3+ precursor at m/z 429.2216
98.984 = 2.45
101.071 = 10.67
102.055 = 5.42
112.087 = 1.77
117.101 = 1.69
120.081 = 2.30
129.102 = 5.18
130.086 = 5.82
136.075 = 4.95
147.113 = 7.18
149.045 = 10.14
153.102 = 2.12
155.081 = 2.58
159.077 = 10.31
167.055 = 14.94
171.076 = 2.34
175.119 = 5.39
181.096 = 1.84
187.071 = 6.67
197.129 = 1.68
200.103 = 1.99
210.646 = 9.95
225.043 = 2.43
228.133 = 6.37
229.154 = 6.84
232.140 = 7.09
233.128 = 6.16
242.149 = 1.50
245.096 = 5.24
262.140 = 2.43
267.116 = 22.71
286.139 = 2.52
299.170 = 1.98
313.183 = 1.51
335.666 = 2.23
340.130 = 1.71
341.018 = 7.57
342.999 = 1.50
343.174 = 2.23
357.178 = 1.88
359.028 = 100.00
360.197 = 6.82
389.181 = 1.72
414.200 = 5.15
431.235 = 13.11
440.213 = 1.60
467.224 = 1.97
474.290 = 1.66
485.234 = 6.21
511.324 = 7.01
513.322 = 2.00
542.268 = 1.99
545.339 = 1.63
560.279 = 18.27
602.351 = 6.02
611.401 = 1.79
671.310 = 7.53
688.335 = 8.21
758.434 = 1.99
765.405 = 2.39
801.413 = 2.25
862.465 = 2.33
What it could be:
#1 DAVQALQEAQGR (almost certain)
Calculated monoisotopic mass: 1284.6422 Da
Precursor mass error: +0.6 ppm
Matched intensity: 32%
Protein: C-type lectin domain family 11 member A (CLEC11A, Q9Y240)
Protein positions: 155-166
Measured neutral mass: 1284.643 Da
Order not shown by the fragments: D1-A2
Matched peaks: 560.279 (y_5+); 431.235 (y_4+); 101.071 (immonium Q); 159.077 (a_2+); 688.335 (y_6+); 671.310 (y_6-NH3+); 232.140 (y_2+); 360.197 (y_3+); 187.071 (b_2+); 485.234 (b_5+); 102.055 (immonium E); 175.119 (y_1+); 414.200 (b_4+); 286.139 (b_3+); 801.413 (y_7+); 335.666 (y_6-H2O++); 343.174 (y_3-NH3+); 542.268 (y_5-H2O+); 299.170 (int. AVQ); 467.224 (b_5-H2O+); 112.087 (immonium R-NH3); 313.183 (int. QAL)

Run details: The specimen is from Homo sapiens. Human aortic valve leaflets from heart transplant donors (controls) and from patients with calcific aortic valve disease, the latter split into noncalcified and calcified regions, were profiled by extracellular matrix proteomics to study hyalectan remodelling. This dataset holds the guanidine hydrochloride (core matrisome) extracts. The sample: material: aortic valve leaflet; extract: 4 M guanidine hydrochloride extract (core matrisome), deglycosylated. Digestion enzyme: trypsin. Peptides were fragmented with HCD and the spectra were recorded on Q Exactive HF.